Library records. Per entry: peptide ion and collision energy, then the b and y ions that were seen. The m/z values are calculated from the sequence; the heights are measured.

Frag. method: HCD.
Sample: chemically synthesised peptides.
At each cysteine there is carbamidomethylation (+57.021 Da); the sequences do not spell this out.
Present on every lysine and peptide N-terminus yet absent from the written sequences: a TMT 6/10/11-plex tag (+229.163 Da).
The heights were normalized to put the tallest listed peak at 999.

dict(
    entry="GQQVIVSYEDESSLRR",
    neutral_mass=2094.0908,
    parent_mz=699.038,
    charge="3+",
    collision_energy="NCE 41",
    mz_values=[175.119,222.656,266.172,287.192,309.688,331.220,374.209,415.250,431.723,496.244,543.309,618.368,621.291,642.377,670.826,747.411,755.461,854.530,862.438,941.562,960.997,991.480,1154.544,1241.576,1340.644],
    intensity_values=[400,10,10,80,130,10,270,260,80,20,999,40,40,949,40,70,390,110,30,50,20,30,10,50,10],
    ion=["y1","y3 2+","y4 2+","b1","y5 2+","y2","y6 2+","b2","y7 2+","y8 2+","b3","y5","y10 2+","b4","y11 2+","y6","b5","b6","y7","b7","b15 2+","y8","y9","y10","y11"]
)

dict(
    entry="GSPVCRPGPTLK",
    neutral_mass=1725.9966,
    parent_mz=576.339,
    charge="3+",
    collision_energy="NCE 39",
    mz_values=[287.192,344.234,374.224,376.276,421.271,443.742,471.276,489.360,499.321,520.779,579.337,590.407,619.829,628.871,676.371,677.397,687.460,720.913,730.376,744.482,841.534,886.477],
    intensity_values=[220,310,679,769,360,819,30,430,70,60,100,260,80,50,80,579,450,210,270,430,999,60],
    ion=["b1","y4 2+","b2","y1","y6 2+","b6 2+","b3","y2","y7 2+","b8 2+","y8 2+","y3","b10 2+","y9 2+","b11 2+","y10 2+","y4","y11 2+","b5","y5","y6","b6"]
)

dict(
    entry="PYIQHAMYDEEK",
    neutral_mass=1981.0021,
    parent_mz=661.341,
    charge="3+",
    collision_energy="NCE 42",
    mz_values=[376.276,434.748,470.266,490.286,505.318,535.786,603.370,634.361,674.831,731.429,749.388,868.488,912.451,939.525,1043.492,1114.529],
    intensity_values=[310,380,140,609,190,10,609,240,10,999,180,30,140,10,80,40],
    ion=["y1","b5 2+","b6 2+","b2","y2","b7 2+","b3","y3","b9 2+","b4","y4","b5","y5","b6","y6","y7"]
)

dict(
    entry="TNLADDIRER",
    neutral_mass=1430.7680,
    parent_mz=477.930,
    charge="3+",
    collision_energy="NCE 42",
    mz_values=[175.119,230.635,287.177,304.162,331.218,344.690,402.204,437.723,445.261,460.263,494.265,551.286,558.345,573.347,629.382,688.374,744.409,859.436,874.438],
    intensity_values=[240,40,999,130,130,130,10,10,480,20,20,20,170,40,40,20,100,120,10],
    ion=["y1","y3 2+","y4 2+","y2","b1","y5 2+","y6 2+","y7 2+","b2","y3","y8 2+","y9 2+","b3","y4","b4","y5","b5","b6","y7"]
)

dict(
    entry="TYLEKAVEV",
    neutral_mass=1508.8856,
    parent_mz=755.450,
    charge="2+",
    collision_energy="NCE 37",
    mz_values=[331.218,494.281,547.337,582.855,607.365,632.389,696.911,736.408,774.492,903.535,1016.619,1093.666,1164.703,1179.682],
    intensity_values=[420,340,500,999,240,699,709,360,220,150,110,20,30,140],
    ion=["b1","b2","b5 2+","b6 2+","b3","b7 2+","b8 2+","b4","y5","y6","y7","b5","b6","y8"]
)

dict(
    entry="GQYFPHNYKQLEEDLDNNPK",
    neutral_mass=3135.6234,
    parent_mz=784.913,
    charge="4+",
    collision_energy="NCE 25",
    mz_values=[237.168,294.189,351.211,376.276,408.724,465.266,473.328,480.250,531.957,537.272,574.644,578.314,587.371,612.338,618.804,655.353,698.367,701.414,725.382,736.709,772.394,774.404,797.433,804.757,812.746,816.441,850.760,861.462,888.775,918.004,929.525,951.023,959.494,982.525,1032.554,1044.552,1047.047,1089.576,1104.560,1161.102,1173.595,1206.632,1218.615,1275.637,1302.637,1332.658],
    intensity_values=[190,40,40,70,20,20,879,60,30,50,30,30,120,70,40,80,50,120,80,230,10,230,20,50,320,140,290,10,999,20,50,20,10,20,30,10,20,70,60,60,20,10,90,50,20,60],
    ion=["y2 2+","y3 2+","y4 2+","y1","y5 2+","y6 2+","y2","b6 2+","b9 3+","b7 2+","b10 3+","b3","y3","b11 3+","b8 2+","b12 3+","b13 3+","y4","b4","b14 3+","y11 2+","b15 3+","b9 2+","y16 3+","b16 3+","y5","b17 3+","b10 2+","b18 3+","b11 2+","y6","y12 2+","b6","b12 2+","y13 2+","y7","b13 2+","y14 2+","b14 2+","b15 2+","y8","y16 2+","b16 2+","b17 2+","y9","b18 2+"]
)

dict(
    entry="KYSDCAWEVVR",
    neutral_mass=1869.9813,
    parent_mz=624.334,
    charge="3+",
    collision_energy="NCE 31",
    mz_values=[175.119,274.187,294.218,373.256,375.749,419.265,476.779,502.298,556.794,592.313,685.352,688.378,749.874,759.415,799.408,848.942,919.445,1034.472,1121.504,1183.618,1284.568],
    intensity_values=[509,30,90,190,80,80,769,60,150,360,330,100,999,80,460,190,430,80,70,20,80],
    ion=["y1","y2","b1 2+","y3","b2 2+","b3 2+","b4 2+","y4","b5 2+","b6 2+","b7 2+","y5","b8 2+","y6","b9 2+","b10 2+","y7","y8","y9","b6","y10"]
)